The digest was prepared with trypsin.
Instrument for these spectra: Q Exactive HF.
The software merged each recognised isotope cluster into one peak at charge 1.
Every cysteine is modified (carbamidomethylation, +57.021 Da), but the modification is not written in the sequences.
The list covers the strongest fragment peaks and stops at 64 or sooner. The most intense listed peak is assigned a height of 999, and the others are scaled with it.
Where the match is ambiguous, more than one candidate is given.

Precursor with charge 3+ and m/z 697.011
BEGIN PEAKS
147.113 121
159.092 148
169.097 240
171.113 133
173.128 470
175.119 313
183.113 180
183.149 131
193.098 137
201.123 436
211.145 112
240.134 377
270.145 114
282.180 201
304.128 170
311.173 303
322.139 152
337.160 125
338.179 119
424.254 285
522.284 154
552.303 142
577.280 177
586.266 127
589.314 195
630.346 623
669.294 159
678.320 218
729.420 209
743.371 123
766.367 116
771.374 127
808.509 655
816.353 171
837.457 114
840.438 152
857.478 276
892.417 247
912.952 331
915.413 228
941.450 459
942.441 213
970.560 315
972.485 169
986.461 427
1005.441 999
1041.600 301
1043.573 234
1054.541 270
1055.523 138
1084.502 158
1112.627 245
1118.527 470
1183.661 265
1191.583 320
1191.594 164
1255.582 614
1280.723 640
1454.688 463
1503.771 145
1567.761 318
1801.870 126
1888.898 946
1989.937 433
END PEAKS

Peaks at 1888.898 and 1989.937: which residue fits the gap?
The spacing of 101.039 matches threonine (T), whose residue mass is 101.048.

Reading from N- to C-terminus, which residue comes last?
Arginine, symbol R.

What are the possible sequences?
VTSSFIAQHIGTNFYM(+15.99)TR, near certain

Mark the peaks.
1005.441 = y8, 1888.898 = y16, 1255.582 = y10, 173.128 = a2, 1118.527 = y9, 1454.688 = y12, 941.450 = y8-CH4SO, 201.123 = b2, 1989.937 = y17, 986.461 = y17-H2O(2+), 1567.761 = y13, 175.119 = y1, 892.417 = y15-H2O(2+), 183.113 = b2-H2O, 304.128 = SSF-H2O internal, 1191.594 = y10-CH4SO, 322.139 = SSF internal, 1503.771 = b14, 586.266 = y4, 1801.870 = y15, 337.160 = AQH internal, 743.371 = b14-H2O(2+), 270.145 = b3-H2O